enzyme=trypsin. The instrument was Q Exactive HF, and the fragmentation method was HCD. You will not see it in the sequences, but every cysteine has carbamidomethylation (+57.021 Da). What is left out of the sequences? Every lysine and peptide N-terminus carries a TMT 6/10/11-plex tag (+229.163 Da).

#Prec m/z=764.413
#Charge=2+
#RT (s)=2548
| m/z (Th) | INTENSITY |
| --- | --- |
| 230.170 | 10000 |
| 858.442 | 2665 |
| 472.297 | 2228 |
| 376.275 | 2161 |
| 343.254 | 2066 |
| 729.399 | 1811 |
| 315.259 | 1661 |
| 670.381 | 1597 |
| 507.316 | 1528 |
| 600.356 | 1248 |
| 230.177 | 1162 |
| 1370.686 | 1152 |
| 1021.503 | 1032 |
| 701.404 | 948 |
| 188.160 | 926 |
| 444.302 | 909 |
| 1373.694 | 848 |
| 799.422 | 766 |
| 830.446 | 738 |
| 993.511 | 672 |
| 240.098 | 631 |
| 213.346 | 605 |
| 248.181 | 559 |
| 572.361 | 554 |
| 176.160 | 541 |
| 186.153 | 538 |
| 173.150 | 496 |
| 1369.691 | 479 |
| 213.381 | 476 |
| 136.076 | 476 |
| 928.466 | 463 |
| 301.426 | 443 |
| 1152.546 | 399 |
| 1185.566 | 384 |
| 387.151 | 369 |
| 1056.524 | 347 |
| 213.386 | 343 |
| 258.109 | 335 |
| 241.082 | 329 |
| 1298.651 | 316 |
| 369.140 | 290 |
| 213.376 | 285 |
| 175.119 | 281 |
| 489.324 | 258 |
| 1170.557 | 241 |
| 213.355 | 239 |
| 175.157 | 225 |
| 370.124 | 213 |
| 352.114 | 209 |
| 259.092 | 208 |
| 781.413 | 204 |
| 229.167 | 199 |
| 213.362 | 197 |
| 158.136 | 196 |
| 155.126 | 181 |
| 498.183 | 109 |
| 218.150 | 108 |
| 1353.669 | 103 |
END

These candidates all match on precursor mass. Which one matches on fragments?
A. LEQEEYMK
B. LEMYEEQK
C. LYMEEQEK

A

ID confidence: 99%
What each peak is: 136.076 is immonium Y, 230.170 is whole tag, 240.098 is int(EQ-H2O), 241.082 is int(EE-H2O), 258.109 is int(EQ), 259.092 is int(EE), 315.259 is a1+, 343.254 is b1+, 369.140 is int(EQE-H2O), 376.275 is y1+, 387.151 is int(EQE), 444.302 is a2+, 472.297 is b2+, 507.316 is y2+, 572.361 is a3+, 600.356 is b3+, 670.381 is y3+, 701.404 is a4+, 729.399 is b4+, 781.413 is y4-H2O+, 799.422 is y4+, 830.446 is a5+, 858.442 is b5+, 928.466 is y5+, 993.511 is a6+, 1021.503 is b6+, 1056.524 is y6+, 1152.546 is b7+, 1185.566 is y7+